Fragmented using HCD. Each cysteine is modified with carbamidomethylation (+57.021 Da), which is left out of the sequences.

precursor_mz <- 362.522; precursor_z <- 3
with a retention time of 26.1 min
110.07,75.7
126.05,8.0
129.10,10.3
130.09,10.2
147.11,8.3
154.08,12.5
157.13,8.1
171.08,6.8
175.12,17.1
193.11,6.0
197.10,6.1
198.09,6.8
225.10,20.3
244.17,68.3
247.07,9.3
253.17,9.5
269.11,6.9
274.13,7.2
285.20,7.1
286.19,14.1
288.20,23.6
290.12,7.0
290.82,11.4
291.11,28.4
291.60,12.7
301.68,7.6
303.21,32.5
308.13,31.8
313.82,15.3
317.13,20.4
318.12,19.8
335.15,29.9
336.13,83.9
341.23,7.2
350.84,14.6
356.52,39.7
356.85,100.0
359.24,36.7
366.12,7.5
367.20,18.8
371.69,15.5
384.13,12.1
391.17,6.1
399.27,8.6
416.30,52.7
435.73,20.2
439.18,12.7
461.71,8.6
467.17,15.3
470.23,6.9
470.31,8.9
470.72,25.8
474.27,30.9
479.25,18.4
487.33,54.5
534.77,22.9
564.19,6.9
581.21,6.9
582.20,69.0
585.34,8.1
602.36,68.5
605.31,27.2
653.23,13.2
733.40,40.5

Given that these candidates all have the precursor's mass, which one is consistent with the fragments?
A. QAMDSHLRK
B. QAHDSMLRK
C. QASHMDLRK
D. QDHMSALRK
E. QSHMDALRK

Select E (QSHMDALRK).

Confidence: 99%
Annotation: 147.11 (y1), 303.21 (y2), 416.30 (y3), 487.33 (y4), 244.17 (y4^2+), 602.36 (y5), 301.68 (y5^2+), 733.40 (y6), 367.20 (y6^2+), 435.73 (y7^2+), 290.82 (y7^3+), 479.25 (y8^2+), 470.23 (b8^2+), 129.10 (y1-H2O), 130.09 (y1-NH3), 285.20 (y2-H2O), 286.19 (y2-NH3), 399.27 (y3-NH3), 470.31 (y4-NH3), 585.34 (y5-NH3), 198.09 (b2-H2O), 335.15 (b3-H2O), 336.13 (b3-NH3), 467.17 (b4-NH3), 581.21 (b5-H2O), 582.20 (b5-NH3), 291.11 (b5-H2O^2+), 291.60 (b5-NH3^2+), 653.23 (b6-NH3), 461.71 (b8-NH3^2+), 356.52 (parent-H2O^3+), 356.85 (parent-NH3^3+), 197.10 (internal-SH-CO), 225.10 (internal-SH), 247.07 (internal-MD), 269.11 (internal-HM), 341.23 (internal-ALR), 384.13 (internal-HMD), 110.07 (imm(H))